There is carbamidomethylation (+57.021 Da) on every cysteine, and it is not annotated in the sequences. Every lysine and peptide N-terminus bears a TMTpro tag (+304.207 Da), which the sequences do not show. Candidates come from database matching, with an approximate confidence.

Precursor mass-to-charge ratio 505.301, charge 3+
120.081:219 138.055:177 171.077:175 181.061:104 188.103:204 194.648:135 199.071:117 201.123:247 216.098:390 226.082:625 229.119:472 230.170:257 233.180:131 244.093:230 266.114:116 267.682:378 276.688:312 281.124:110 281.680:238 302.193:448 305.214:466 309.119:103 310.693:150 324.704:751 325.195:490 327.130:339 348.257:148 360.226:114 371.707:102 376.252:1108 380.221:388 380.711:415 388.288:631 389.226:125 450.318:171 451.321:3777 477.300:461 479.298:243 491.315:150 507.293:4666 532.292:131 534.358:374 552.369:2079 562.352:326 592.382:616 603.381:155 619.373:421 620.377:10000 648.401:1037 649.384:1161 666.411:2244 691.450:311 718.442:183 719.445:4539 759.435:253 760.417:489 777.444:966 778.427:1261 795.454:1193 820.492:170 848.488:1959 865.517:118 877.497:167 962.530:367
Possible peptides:
  AMLVENTK [very strong]
Chemical formula: C54[13C]14H118N12[15N]4O19S
Intensity explained: 86%
Cleavages seen: 7 of 7
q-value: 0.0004
From protein: Reticulon-4 (Rtn4, Q99P72)
Organism: Mus musculus
Specificity: one end was not made by the enzyme
Order not fixed by the main ion series: none
Matched peaks: 451.321 -> y1, 552.369 -> y2, 276.688 -> y2(2+), 666.411 -> y3, 795.454 -> y4, 380.221 -> y7(3+), 376.252 -> b1, 507.293 -> b2, 620.377 -> b3, 719.445 -> b4, 848.488 -> b5, 962.530 -> b6, 534.358 -> y2-H2O, 267.682 -> y2-H2O(2+), 648.401 -> y3-H2O, 649.384 -> y3-NH3, 324.704 -> y3-H2O(2+), 325.195 -> y3-NH3(2+), 777.444 -> y4-H2O, 778.427 -> y4-NH3, 389.226 -> y4-H2O(2+), 877.497 -> y5-NH3, 348.257 -> a1, 479.298 -> a2, 592.382 -> a3, 691.450 -> a4, 820.492 -> a5, 188.103 -> internal NT-CO, 201.123 -> internal VE-CO, 216.098 -> internal NT, 226.082 -> internal EN-H2O, 229.119 -> internal VE, 244.093 -> internal EN, 305.214 -> intact tag

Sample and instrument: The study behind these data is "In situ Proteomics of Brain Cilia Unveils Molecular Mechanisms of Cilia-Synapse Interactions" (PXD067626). Sampled organism(s): Mus musculus. Sample conditions: extract: streptavidin-enriched biotinylated proteins; fraction: fraction 7. Digestion: trypsin. Spectra were acquired by HCD fragmentation.